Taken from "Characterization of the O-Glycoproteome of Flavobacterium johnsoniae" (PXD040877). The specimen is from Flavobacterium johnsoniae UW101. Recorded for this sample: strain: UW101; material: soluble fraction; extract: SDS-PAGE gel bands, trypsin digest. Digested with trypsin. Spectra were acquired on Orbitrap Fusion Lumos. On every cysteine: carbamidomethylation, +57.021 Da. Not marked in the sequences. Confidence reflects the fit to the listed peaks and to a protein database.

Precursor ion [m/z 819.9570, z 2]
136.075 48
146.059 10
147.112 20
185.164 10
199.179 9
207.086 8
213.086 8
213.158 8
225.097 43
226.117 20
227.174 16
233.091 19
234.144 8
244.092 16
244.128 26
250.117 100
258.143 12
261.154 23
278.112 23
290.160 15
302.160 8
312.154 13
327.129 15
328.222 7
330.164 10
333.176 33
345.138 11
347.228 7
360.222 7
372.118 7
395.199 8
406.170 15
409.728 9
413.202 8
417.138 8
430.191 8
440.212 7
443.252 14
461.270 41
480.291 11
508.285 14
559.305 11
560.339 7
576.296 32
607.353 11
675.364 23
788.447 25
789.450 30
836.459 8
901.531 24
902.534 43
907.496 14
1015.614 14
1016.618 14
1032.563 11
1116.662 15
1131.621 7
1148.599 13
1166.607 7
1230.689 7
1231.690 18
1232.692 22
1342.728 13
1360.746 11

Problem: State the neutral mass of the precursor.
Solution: Using (m/z − 1.00728) × 2, the mass is 1637.899 Da.

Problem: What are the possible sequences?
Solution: HSIGLVGTAATASLVNK (99%)

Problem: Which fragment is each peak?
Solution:
147.112,y1
261.154,y2
360.222,y3
560.339,y5
1032.563,y11
1131.621,y12
225.097,b2
395.199,b4
508.285,b5
607.353,b6
836.459,b9
907.496,b10
1166.607,b13
244.128,y2-NH3
207.086,b2-H2O
409.728,b9-H2O 2+
1148.599,b13-H2O
1360.746,b15-H2O
480.291,a5
258.143,int. SIG
Likely also present: NYQDTILLVDKGEK, charge 2, m/z 818.43; its peaks: b2 278.112, y3 333.176, b3 406.170, y4 461.270, y5 576.296, y6 675.364, y7 788.447, y8 901.531, y11 1230.689